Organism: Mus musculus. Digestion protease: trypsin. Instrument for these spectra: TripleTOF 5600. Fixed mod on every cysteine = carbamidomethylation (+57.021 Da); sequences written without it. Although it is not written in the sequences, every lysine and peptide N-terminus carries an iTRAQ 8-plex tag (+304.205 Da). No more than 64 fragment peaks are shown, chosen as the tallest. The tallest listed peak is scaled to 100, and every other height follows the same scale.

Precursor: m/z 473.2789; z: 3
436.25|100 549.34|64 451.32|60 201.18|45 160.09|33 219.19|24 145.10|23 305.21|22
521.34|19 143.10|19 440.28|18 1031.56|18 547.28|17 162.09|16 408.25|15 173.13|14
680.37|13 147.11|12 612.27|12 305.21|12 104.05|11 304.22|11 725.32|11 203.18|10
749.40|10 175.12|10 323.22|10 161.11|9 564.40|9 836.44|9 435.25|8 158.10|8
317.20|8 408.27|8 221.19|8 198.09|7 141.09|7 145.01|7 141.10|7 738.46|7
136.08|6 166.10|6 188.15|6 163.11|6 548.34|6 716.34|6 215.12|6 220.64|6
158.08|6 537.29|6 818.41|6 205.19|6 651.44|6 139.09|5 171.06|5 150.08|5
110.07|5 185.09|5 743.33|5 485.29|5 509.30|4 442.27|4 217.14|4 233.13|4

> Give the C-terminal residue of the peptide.
The residue is lysine (K).

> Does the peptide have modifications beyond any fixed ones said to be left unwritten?
None.

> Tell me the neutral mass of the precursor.
Applying (m/z − 1.00728) × 3 yields 1416.815 Da.

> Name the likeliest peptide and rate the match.
MLMSSIK
How sure: 99%
Alternative assignments: none close

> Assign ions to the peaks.
104.05 is imm M | 305.21 is intact tag | 408.25 is a(1)+ | 436.25 is b(1)+ | 451.32 is y(1)+ | 521.34 is a(2)+ | 549.34 is b(2)+ | 564.40 is y(2)+ | 651.44 is y(3)+ | 680.37 is b(3)+ | 738.46 is y(4)+ | 749.40 is b(4)-H2O+ | 836.44 is b(5)-H2O+

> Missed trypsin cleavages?
None present.

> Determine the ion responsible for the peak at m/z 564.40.
That's y(2)+ at m/z 564.40, in other words the last 2 residues (IK), charge 1+.